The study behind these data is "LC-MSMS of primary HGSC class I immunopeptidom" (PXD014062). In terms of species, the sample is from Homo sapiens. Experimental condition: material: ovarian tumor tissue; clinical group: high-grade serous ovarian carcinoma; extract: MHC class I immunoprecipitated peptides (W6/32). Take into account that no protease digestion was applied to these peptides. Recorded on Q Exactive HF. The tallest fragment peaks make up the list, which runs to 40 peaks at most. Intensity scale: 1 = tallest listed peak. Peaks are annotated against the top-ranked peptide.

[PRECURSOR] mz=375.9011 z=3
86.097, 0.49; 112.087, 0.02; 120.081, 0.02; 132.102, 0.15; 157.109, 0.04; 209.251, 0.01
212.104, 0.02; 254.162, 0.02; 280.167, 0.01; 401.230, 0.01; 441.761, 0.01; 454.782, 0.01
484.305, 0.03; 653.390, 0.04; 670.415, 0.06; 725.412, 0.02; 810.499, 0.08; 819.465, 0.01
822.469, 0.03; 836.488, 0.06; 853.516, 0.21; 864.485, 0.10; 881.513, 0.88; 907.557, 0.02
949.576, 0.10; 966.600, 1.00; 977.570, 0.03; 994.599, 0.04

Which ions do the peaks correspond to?
  86.097 L/I immonium
  112.087 R-NH3 immonium
  120.081 F immonium
  132.102 y1
  212.104 internal PN
  254.162 b2
  401.230 b3
  653.390 b5-NH3
  670.415 b5
  725.412 internal PFLRPN
  853.516 a7
  864.485 b7-NH3
  881.513 b7
  966.600 a8
  977.570 b8-NH3
  994.599 b8

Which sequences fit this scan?
RPFLRPNII [0.99]

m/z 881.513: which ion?
The ion b7 accounts for m/z 881.513: the first 7 residues (RPFLRPN), charge 1+.

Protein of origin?
NFX1-type zinc finger-containing protein 1 (ZNFX1, Q9P2E3), residues 350 to 358.

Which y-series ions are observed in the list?
y1.